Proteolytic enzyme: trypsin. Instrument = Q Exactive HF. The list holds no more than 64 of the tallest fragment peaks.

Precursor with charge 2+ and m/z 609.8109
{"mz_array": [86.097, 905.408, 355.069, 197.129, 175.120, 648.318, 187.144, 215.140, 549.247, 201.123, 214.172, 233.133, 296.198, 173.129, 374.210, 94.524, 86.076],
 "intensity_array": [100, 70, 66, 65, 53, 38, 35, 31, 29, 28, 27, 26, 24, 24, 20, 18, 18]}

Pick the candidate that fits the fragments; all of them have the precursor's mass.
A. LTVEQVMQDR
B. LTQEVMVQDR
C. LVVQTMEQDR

Answer: A

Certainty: 99%
Peak annotations:
- 86.10: imm L/I
- 173.13: internal TV-CO
- 175.12: y1
- 187.14: a2
- 197.13: b2-H2O
- 201.12: internal TV
- 215.14: b2
- 296.20: b3-H2O
- 549.25: y4
- 648.32: y5
- 905.41: y7